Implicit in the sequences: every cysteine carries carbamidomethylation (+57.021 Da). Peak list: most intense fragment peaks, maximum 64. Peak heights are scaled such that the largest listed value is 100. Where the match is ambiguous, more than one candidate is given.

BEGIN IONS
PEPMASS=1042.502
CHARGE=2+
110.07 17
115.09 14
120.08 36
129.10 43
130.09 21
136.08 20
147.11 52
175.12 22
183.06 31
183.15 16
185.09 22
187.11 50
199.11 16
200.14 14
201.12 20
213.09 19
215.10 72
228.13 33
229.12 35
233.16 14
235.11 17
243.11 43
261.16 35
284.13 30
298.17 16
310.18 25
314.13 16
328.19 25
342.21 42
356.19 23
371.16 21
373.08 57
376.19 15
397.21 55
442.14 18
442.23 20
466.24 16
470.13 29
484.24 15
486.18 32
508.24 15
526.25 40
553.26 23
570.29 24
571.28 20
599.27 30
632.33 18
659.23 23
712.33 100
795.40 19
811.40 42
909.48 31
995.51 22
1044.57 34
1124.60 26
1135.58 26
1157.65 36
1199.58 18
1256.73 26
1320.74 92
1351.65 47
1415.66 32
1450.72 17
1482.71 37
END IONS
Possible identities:
1. DVLNQVSEGM[Oxidation]ALVWESYK [0.99]
PTMs: oxidation on M10
Elemental formula: C92H142N22O31S
Bonds covered: 13 of 17
Marked peaks: 712.33: y5, 215.10: b2, 397.21: y3, 147.11: y1, 187.11: a2, 1351.65: y12-CH4SO, 129.10: y1-H2O, 811.40: y6, 526.25: y4, 1415.66: y12, 1135.58: y10-CH4SO, 328.19: b3, 310.18: y2, 570.29: b5, 356.19: internal LNQ, 553.26: b5-NH3, 995.51: y8, 130.09: y1-NH3, 442.23: b4, 136.08: imm(Y), 1199.58: y10, 1450.72: y13-CH4SO, 508.24: y4-H2O

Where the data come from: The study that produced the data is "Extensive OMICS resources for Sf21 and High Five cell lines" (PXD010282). The study covers Spodoptera frugiperda and Trichoplusia ni. Conditions of this sample: strain: Sf21; material: cells; extract: tryptic peptides, high pH reversed-phase prefractionated; method: MaxQuant Andromeda peak list, HCD FTMS. Protease for the digest: trypsin. These are deconvoluted peaks, so an ion of higher charge, the precursor included, can appear at its 1+ m/z.